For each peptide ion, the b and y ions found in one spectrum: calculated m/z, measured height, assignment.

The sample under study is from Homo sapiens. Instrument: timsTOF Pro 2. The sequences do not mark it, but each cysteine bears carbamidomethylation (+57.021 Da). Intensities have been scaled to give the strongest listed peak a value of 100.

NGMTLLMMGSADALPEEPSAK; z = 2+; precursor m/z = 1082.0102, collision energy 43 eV
303.112 17 b3
305.182 12 y3
402.235 23 y4
404.160 16 b4
517.244 15 b5
531.277 23 y5
630.328 11 b6
660.320 21 y6
757.373 100 y7
761.368 14 b7
870.457 15 y8
892.409 22 b8
941.494 18 y9
949.430 19 b9
1036.462 4 b10
1056.521 10 y10
1107.500 3 b11
1127.558 8 y11
1214.590 6 y12
1222.526 8 b12
1271.611 24 y13
1293.564 10 b13
1402.652 6 y14
1406.648 16 b14
1533.692 8 y15

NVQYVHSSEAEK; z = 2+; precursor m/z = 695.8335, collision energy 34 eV
342.177 46 b3
650.299 100 y6
741.368 51 b6
787.358 63 y7
828.400 25 b7
886.427 44 y8
1115.512 55 b10
1177.548 26 y10

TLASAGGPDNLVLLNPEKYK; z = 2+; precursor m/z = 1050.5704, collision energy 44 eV
558.288 57 b7
664.366 100 y5
778.409 74 y6
891.493 64 y7
1004.578 66 y8
1103.646 60 y9
1542.853 48 y13

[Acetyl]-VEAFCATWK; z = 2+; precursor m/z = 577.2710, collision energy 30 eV
271.129 47 b2
333.192 23 y2
342.166 36 b3
434.240 40 y3
489.234 19 b4
505.277 14 y4
649.265 21 b5
665.308 33 y5
720.302 11 b6
812.376 100 y6
821.350 12 b7
883.413 72 y7
1012.456 19 y8

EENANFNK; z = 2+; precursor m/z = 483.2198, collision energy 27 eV
259.092 40 b2
261.156 15 y2
408.224 52 y3
522.267 26 y4
558.215 19 b5
593.304 100 y5
705.284 24 b6
707.347 13 y6
836.390 17 y7

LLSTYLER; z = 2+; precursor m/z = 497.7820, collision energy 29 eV
227.175 12 b2
304.162 5 y2
314.207 8 b3
417.246 15 y3
578.318 4 b5
580.309 18 y4
681.357 22 y5
768.389 100 y6
881.473 10 y7